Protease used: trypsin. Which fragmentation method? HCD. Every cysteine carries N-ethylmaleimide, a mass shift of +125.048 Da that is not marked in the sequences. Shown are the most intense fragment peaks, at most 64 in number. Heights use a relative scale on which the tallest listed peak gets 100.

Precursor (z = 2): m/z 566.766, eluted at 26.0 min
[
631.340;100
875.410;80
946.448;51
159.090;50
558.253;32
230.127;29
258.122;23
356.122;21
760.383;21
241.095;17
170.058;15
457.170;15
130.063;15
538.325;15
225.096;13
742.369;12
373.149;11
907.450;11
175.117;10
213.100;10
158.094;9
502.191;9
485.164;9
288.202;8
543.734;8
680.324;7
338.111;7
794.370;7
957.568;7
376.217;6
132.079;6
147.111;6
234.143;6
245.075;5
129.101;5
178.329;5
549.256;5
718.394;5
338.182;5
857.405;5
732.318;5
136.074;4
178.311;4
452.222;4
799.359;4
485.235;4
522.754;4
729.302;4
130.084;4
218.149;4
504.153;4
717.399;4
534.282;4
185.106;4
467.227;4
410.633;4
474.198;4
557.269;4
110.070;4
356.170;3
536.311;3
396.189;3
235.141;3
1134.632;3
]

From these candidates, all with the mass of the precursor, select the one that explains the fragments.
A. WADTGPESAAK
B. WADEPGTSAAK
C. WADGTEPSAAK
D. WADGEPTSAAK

Best fit: B

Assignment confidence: very strong, 99%
Fragment ions: y1-H2O+ 129.101, y1-NH3+ 130.084, y1+ 147.111, imm W 159.090, y2+ 218.149, a2+ 230.127, int(DE) 245.075, b2+ 258.122, b3+ 373.149, y4+ 376.217, a4+ 474.198, int(PGTSAA) 485.235, b4+ 502.191, y6+ 534.282, parent-NH3++ 558.253, y7+ 631.340, y8-H2O+ 742.369, y8+ 760.383, y9-H2O+ 857.405, y9+ 875.410, y10+ 946.448